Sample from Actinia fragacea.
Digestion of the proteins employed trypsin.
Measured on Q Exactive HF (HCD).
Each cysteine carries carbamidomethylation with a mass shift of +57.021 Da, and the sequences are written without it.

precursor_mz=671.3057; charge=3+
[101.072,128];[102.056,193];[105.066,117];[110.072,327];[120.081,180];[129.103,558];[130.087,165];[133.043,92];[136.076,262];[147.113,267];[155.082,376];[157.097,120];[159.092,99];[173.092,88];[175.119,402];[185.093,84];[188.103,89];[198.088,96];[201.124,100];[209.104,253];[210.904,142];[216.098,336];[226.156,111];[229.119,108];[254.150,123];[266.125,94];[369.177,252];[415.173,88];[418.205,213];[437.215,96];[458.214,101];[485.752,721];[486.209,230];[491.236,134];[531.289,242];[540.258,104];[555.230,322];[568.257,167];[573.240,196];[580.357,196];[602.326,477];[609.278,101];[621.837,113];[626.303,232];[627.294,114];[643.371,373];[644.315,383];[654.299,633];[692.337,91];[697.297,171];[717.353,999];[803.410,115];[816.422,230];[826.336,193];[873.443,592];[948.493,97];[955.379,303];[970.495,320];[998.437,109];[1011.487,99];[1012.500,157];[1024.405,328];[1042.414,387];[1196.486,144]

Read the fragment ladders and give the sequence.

Precursor at m/z 671.3057 and 3+, hence neutral mass 2010.895 Da.

Starting from water plus a proton (19.018), the y series reads from the C-terminus:
y1 175.119: +156.101 = R
y3 418.205: +243.086 = a gap (could be D + Q, or E + N, or G + W, in either order)
y4 531.289: +113.084 = L/I
y5 602.326: +71.037 = A
y6 717.353: +115.027 = D
y7 816.422: +99.069 = V
y8 873.443: +57.021 = G
y9 970.495: +97.052 = P
Last y ion to MH+: 1041.41 = a gap (residues unknown)

b series, read from the N-terminus, beginning at a proton (1.007):
b(n) 437.215: +436.208 = a gap (residues unknown)
b(n) 568.257: +131.042 = M
b(n) 697.297: +129.040 = E
b(n) 826.336: +129.039 = E
b(n) 955.379: +129.043 = E
b(n) 1042.414: +87.035 = S
b(n) 1196.486: +154.072 = a gap (could be G + P, in either order)

Reading, N- to C-terminus: <436.208>MEEESPGVDAL<243.086>R (unresolved stretches are given as masses). Any L could be I.

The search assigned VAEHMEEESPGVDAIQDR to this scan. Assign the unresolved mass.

436.208 Da is VAEH, whose residues add up to 436.207.
243.086 Da is QD, whose residues add up to 243.086.
Total: 2010.895 Da calculated, 2010.895 Da from the precursor.

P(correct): 99%
Peak labels:
immonium Q	101.072
immonium E	102.056
immonium H	110.072
internal GV-CO	129.103
internal PG	155.082
internal GV	157.097
y1	175.119
internal SP	185.093
internal PGV	254.150
internal PGVD	369.177
y3	418.205
b4	437.215
y9 2+	485.752
y4	531.289
a5	540.258
b5	568.257
y5	602.326
b6	697.297
y6	717.353
y7	816.422
b7	826.336
y8	873.443
b8	955.379
y9	970.495
b9-H2O	1024.405
b9	1042.414
b11	1196.486